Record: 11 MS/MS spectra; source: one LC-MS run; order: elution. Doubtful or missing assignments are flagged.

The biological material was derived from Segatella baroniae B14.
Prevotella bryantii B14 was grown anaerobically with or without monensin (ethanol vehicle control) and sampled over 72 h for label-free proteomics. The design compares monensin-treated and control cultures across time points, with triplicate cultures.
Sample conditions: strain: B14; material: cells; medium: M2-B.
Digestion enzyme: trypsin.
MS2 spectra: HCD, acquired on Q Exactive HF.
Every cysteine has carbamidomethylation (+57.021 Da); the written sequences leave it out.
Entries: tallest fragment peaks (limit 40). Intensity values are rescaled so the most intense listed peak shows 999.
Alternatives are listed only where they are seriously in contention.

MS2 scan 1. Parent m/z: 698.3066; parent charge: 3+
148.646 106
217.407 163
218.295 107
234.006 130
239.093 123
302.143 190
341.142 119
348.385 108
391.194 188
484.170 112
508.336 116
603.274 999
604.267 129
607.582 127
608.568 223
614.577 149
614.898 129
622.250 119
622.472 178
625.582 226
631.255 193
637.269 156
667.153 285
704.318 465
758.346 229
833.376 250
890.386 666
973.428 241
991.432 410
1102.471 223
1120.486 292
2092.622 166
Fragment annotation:
- y(3)+ +SER, 391.194
- y(5)+ +PD, 603.274
- y(5)++, 302.143
- y(6)+ +T, 704.318
- y(7)+ +E, 833.376
- y(8)+ +G, 890.386
- y(9)+ +T, 991.432
- y(10)+ +E, 1120.486
- b(7)+, 758.346
- b(9)+ +SQ, 973.428
- b(10)+ +E, 1102.471
Proposed peptides:
- KN[+0.9840]GNTQNSQETGETPDSER, 60%
- KNGNTQN[+0.9840]SQETGETPDSER, 15%
- KNGN[+0.9840]TQNSQETGETPDSER, 10%
- anything else, 15%

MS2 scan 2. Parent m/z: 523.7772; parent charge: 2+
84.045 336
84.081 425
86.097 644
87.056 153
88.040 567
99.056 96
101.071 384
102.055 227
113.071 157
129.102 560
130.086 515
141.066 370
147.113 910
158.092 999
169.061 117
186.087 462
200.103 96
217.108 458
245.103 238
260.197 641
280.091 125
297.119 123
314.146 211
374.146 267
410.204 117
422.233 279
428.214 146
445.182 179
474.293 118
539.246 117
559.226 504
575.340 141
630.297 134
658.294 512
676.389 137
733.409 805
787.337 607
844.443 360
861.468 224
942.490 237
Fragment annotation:
- y(1)+ +K, 147.113
- y(2)+ +I, 260.197
- y(4)+ +S[+27.9949]V, 474.293
- y(5)+ +T, 575.340
- y(6)+ +T, 676.389
- y(7)+ +G, 733.409
- y(8)+ +Q, 861.468
- b(2)+ +NA, 186.087
- b(3)+ +Q, 314.146
- y(1)-H2O+, 129.102
- y(1)-NH3+, 130.086
- y(8)-NH3+, 844.443
- y(8)-H2O++, 422.233
- b(2)-NH3+, 169.061
- b(3)-NH3+, 297.119
- a(1)+, 87.056
- a(2)+, 158.092
- int(AQ), 200.103
- imm. Q-NH3, 84.045
- imm. K-NH3, 84.081
- imm. L/I, 86.097
- imm. Q, 101.071
Proposed peptides:
- NAQGTTS[+27.9949]VIK, 85%
- anything else, 15%

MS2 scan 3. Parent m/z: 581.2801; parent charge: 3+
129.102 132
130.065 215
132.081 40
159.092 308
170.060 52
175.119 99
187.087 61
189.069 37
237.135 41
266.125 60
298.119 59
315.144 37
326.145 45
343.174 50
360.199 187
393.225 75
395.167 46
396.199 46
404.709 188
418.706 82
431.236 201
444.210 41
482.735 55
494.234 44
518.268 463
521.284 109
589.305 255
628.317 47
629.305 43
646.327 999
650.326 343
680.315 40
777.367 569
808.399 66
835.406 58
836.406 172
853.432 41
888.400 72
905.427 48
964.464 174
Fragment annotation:
- y(1)+ +R, 175.119
- y(3)+ +GQ, 360.199
- y(4)+ +A, 431.236
- y(5)+ +S, 518.268
- y(6)+ +A, 589.305
- y(7)+ +G, 646.327
- y(8)+ +M, 777.367
- y(9)+ +Q, 905.427
- b(4)+, 393.225
- b(5)+ +Q, 521.284
- b(6)+ +E, 650.326
- b(7)+ +W, 836.406
- b(7)++, 418.706
- b(8)+ +Q, 964.464
- b(8)++, 482.735
- y(3)-NH3+, 343.174
- y(7)-H2O+, 628.317
- y(7)-NH3+, 629.305
- y(9)-NH3+, 888.400
- y(9)-H2O++, 444.210
- a(2)+, 129.102
- int(MG), 189.069
- int(VH), 237.135
- int(HQ), 266.125
- int(WQ), 315.144
- int(HQE), 395.167
- int(VHQE), 494.234
- imm. W, 159.092
Proposed peptides:
- GVVHQEWQMGASAGQR selected as M+1, 99%

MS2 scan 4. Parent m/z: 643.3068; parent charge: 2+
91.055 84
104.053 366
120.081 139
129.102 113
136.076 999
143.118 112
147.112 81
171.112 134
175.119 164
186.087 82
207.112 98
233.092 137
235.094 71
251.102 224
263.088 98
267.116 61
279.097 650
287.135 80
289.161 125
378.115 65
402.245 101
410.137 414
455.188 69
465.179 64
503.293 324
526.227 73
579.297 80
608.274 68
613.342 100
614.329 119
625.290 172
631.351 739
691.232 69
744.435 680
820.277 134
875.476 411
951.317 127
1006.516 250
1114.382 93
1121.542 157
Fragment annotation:
- y(1)+ +R, 175.119
- y(2)+ +N, 289.161
- y(3)+ +I, 402.245
- y(4)+ +T, 503.293
- y(5)+ +Q, 631.351
- y(6)+ +I, 744.435
- y(7)+ +M, 875.476
- y(8)+ +M, 1006.516
- y(9)+ +D, 1121.542
- b(2)+ +YD, 279.097
- b(3)+ +M, 410.137
- y(5)-H2O+, 613.342
- y(5)-NH3+, 614.329
- a(2)+, 251.102
- int(MM-CO), 235.094
- int(MM), 263.088
- int(DMM), 378.115
- imm. M, 104.053
- imm. Y, 136.076
Proposed peptides:
- YDMMIQTINR selected as M+1, 99%

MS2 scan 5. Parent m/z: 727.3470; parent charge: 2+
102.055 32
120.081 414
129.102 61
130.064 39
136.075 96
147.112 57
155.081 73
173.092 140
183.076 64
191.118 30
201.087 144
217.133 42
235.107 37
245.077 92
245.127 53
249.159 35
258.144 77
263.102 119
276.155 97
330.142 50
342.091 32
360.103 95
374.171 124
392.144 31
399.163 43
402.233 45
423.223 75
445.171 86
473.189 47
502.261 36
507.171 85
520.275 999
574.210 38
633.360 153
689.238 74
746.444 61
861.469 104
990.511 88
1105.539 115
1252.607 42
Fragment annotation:
- y(1)+ +K, 147.112
- y(2)+ +E, 276.155
- y(3)+ +F, 423.223
- y(4)+ +P, 520.275
- y(5)+ +I, 633.360
- y(6)+ +I, 746.444
- y(7)+ +D, 861.469
- y(8)+ +E, 990.511
- y(9)+ +D, 1105.539
- y(10)+ +F, 1252.607
- b(2)+ +EA, 201.087
- y(1)-H2O+, 129.102
- y(2)-H2O+, 258.144
- y(4)-H2O+, 502.261
- b(2)-H2O+, 183.076
- b(3)-H2O+, 330.142
- b(4)-H2O+, 445.171
- b(5)-H2O+, 574.210
- b(6)-H2O+, 689.238
- a(1)+, 102.055
- a(2)+, 173.092
- int(PF-CO), 217.133
- int(FD-CO), 235.107
- int(DE), 245.077
- int(PF), 245.127
- int(FD), 263.102
- int(DED-H2O), 342.091
- int(DED), 360.103
- int(PFE), 374.171
- int(FDE), 392.144
- int(DEDI), 473.189
- int(FDED), 507.171
- imm. F, 120.081
Proposed peptides:
- EAFDEDIIPFEK selected as M+1, 99%

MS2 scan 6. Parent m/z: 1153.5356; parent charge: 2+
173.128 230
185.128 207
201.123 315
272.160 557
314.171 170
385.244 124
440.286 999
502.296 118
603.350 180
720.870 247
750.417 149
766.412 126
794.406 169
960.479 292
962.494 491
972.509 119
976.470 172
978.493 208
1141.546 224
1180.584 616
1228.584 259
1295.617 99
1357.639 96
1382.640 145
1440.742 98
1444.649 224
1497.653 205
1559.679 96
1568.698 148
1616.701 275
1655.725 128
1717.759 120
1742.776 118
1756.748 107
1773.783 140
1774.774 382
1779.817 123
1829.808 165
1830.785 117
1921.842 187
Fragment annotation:
- y(5)+, 502.296
- y(7)+ +TF, 750.417
- y(9)+ +P[+15.9949]D, 978.493
- y(10)+ +Y, 1141.546
- y(11)+ +S, 1228.584
- y(12)+ +E, 1357.639
- y(13)+ +S, 1444.649
- y(14)+ +D, 1559.679
- y(15)+ +G, 1616.701
- y(16)+ +T, 1717.759
- y(17)+ +G, 1774.774
- y(18)+ +F, 1921.842
- b(2)+ +TV, 201.123
- b(3)+ +A, 272.160
- b(4)+ +L, 385.244
- y(9)-H2O+, 960.479
- y(17)-H2O+, 1756.748
- a(2)+, 173.128
- int(AL), 185.128
Proposed peptides:
- TVALFGTGDSESYP[+15.9949]DTFNGALK, 35%
- anything else, 65%

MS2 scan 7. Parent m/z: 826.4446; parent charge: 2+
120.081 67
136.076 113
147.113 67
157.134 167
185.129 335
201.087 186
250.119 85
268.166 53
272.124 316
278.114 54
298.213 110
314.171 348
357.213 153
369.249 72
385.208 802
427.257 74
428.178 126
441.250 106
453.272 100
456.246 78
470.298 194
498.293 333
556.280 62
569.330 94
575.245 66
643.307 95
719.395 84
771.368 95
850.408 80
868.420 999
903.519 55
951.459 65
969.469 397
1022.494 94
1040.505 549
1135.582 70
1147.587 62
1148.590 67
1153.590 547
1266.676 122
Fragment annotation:
- y(1)+ +K, 147.113
- y(3)+ +FF, 441.250
- y(4)+ +D, 556.280
- y(5)+ +S, 643.307
- y(7)+ +GA, 771.368
- y(8)+ +P, 868.420
- y(9)+ +T, 969.469
- y(10)+ +A, 1040.505
- y(11)+ +I, 1153.590
- y(12)+ +I, 1266.676
- b(2)+ +IA, 185.129
- b(3)+ +E, 314.171
- b(4)+ +A, 385.208
- b(5)+ +I, 498.293
- y(8)-H2O+, 850.408
- y(9)-H2O+, 951.459
- y(10)-H2O+, 1022.494
- y(11)-H2O+, 1135.582
- a(2)+, 157.134
- a(4)+, 357.213
- a(5)+, 470.298
- int(AE), 201.087
- int(AEA), 272.124
- int(AII), 298.213
- int(AIIA), 369.249
- int(EAII), 427.257
- int(PGASD), 428.178
- int(PGASDF), 575.245
- imm. F, 120.081
Proposed peptides:
- IAEAIIATPGASDFFK selected as M+1, 99%

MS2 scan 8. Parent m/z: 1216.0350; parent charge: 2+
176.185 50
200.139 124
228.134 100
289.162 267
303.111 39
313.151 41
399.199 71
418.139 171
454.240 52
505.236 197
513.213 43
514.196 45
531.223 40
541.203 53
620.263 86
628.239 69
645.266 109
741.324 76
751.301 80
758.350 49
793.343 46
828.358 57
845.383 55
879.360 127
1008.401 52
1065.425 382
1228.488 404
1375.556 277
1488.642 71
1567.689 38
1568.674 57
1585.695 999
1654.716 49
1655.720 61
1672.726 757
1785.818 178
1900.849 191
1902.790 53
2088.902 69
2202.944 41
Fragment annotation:
- y(2)+ +NR, 289.162
- y(4)+ +TD, 505.236
- y(5)+ +D, 620.263
- y(6)+ +M, 751.301
- y(7)+ +Q, 879.360
- y(8)+ +E, 1008.401
- y(9)+ +G, 1065.425
- y(10)+ +Y, 1228.488
- y(11)+ +F, 1375.556
- y(12)+ +L, 1488.642
- y(13)+ +P, 1585.695
- y(13)++, 793.343
- y(14)+ +S, 1672.726
- y(15)+ +I, 1785.818
- y(16)+ +D, 1900.849
- y(18)+ +GM, 2088.902
- y(19)+ +N, 2202.944
- b(2)+ +NI, 228.134
- b(4)+ +NG, 399.199
- b(6)+ +MD, 645.266
- b(7)+ +I, 758.350
- b(8)+ +S, 845.383
- y(13)-H2O+, 1567.689
- y(13)-NH3+, 1568.674
- y(14)-H2O+, 1654.716
- b(5)-NH3+, 513.213
- b(6)-NH3+, 628.239
- b(7)-NH3+, 741.324
- b(8)-NH3+, 828.358
- a(2)+, 200.139
- int(NGM), 303.111
- int(NGMD), 418.139
- y(14)-H2O+ M+1, 1655.720
Proposed peptides:
- NINGMDISPLFYGEQMDTDNR selected as M+1, 99%

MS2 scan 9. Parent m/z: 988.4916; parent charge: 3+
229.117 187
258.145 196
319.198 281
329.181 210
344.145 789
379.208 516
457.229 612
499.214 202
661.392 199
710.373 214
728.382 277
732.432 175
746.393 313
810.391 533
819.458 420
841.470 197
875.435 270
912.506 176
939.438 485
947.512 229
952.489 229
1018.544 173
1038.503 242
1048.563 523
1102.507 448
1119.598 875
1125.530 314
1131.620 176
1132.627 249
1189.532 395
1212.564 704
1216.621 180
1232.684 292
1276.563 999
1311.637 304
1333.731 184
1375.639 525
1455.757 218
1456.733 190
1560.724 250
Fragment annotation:
- y(3)+ +GFR, 379.208
- y(7)+, 810.391
- y(8)+ +E, 939.438
- y(9)+ +Y, 1102.507
- y(10)+ +S, 1189.532
- y(11)+ +S, 1276.563
- y(12)+ +V, 1375.639
- b(3)+ +SIG, 258.145
- b(4)+ +A, 329.181
- b(13)+, 1216.621
- y(7)-CH4SO+, 746.393
- y(8)-CH4SO+, 875.435
- y(9)-CH4SO+, 1038.503
- y(10)-CH4SO+, 1125.530
- y(11)-CH4SO+, 1212.564
- y(12)-CH4SO+, 1311.637
- b(16)-H2O+, 1455.757
- b(16)-NH3+, 1456.733
Proposed peptides:
- SIGALTGNSTLNSLGSLVSSYEGM[+15.9949]QVGFR selected as M+2, 85%
- anything else, 15%

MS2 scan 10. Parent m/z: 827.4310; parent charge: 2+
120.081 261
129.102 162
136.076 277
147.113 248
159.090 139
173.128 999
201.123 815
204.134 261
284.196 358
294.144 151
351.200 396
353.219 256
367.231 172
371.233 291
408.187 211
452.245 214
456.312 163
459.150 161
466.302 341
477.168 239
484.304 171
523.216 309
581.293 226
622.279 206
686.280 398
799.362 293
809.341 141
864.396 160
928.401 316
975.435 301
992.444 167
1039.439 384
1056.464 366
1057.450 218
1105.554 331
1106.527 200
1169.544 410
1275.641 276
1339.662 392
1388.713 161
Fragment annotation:
- y(1)+ +K, 147.113
- y(2)+ +M[+15.9949], 294.144
- y(3)+ +N, 408.187
- y(4)+ +D, 523.216
- y(5)+ +Y, 686.280
- y(6)+ +L, 799.362
- y(7)+ +E, 928.401
- y(8)+ +Q, 1056.464
- y(9)+ +I, 1169.544
- y(11)+ +GL, 1339.662
- b(2)+ +TV, 201.123
- b(4)+ +LG, 371.233
- b(5)+ +L, 484.304
- y(1)-H2O+, 129.102
- y(5)-CH4SO+, 622.279
- y(8)-NH3+, 1039.439
- y(9)-CH4SO+, 1105.554
- b(4)-H2O+, 353.219
- b(5)-H2O+, 466.302
- a(2)+, 173.128
- int(LGL), 284.196
- imm. Y, 136.076
Proposed peptides:
- TVLGLIQELYDNM[+15.9949]K selected as M+1, 99%

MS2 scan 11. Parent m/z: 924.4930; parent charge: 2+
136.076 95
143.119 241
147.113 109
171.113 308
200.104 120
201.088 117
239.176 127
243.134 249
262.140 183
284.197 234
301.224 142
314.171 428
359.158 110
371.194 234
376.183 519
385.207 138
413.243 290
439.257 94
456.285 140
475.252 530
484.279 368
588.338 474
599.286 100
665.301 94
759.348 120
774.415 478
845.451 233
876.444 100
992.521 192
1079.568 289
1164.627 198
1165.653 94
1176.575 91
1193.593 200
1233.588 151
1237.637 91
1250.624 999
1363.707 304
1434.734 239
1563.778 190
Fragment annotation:
- y(1)+ +K, 147.113
- y(2)+ +D, 262.140
- y(3)+ +N, 376.183
- y(4)+ +V, 475.252
- y(5)+ +L, 588.338
- y(6)+ +W, 774.415
- y(7)+ +A, 845.451
- y(8)+ +F, 992.521
- y(9)+ +S, 1079.568
- y(10)+ +N, 1193.593
- y(11)+ +G, 1250.624
- y(12)+ +L, 1363.707
- y(13)+ +A, 1434.734
- y(14)+ +E, 1563.778
- b(2)+ +AV, 171.113
- b(3)+ +I, 284.197
- b(4)+ +E, 413.243
- b(5)+ +A, 484.279
- y(3)-NH3+, 359.158
- y(10)-NH3+, 1176.575
- y(11)-NH3+, 1233.588
- a(2)+, 143.119
- a(5)+, 456.285
- int(EA), 201.088
- int(IE), 243.134
- int(IEA), 314.171
- int(EALG), 371.194
Proposed peptides:
- AVIEALGNSFAWLVNDK selected as M+1, 99%